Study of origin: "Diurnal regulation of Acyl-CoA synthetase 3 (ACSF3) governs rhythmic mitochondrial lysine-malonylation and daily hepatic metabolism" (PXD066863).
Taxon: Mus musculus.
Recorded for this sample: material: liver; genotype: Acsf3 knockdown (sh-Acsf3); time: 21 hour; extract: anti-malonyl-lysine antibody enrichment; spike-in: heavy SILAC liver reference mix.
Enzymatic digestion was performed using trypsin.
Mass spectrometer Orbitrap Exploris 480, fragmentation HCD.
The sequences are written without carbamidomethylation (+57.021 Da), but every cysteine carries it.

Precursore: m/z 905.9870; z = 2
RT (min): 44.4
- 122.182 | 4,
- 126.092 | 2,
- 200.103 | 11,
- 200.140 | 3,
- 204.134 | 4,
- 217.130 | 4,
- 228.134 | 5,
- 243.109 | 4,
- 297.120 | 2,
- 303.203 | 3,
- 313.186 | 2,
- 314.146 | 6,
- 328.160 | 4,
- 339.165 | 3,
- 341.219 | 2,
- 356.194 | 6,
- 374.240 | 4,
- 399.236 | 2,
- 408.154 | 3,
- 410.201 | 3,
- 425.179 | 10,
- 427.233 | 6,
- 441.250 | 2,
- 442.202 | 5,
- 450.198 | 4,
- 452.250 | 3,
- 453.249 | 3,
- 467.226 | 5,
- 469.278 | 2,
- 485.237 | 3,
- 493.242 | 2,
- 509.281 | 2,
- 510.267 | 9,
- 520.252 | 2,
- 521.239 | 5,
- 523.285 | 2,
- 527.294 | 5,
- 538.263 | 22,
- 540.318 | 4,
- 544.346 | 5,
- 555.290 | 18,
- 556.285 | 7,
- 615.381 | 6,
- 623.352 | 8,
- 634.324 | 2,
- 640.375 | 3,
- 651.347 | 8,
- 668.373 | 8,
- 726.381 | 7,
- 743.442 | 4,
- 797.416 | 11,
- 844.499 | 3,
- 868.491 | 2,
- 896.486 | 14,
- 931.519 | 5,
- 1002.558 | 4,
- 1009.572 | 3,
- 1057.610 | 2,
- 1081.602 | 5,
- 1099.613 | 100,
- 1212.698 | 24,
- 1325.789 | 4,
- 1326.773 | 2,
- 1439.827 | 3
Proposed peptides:
1. GAAQNIIPASTGAAK[Malonyl]AVGK [probable, 90%]
Formula: C77H131N23O27 | Monoisotopic mass: 1809.9585 Da | Bond coverage: 8 of 18 | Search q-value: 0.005 | Neutral mass: 1809.959 Da
Ions assigned:
b3: 200.103
y2: 204.134
AVG internal: 228.134
y3: 303.203
AQN internal: 314.146
b4: 328.160
NII internal: 341.219
QNI internal: 356.194
y4: 374.240
b5-NH3: 425.179
AQNI internal: 427.233
b5: 442.202
QNII internal: 469.278
PASTGA internal: 485.237
a6: 527.294
b6-NH3: 538.263
b6: 555.290
a7: 640.375
b7-NH3: 651.347
b7: 668.373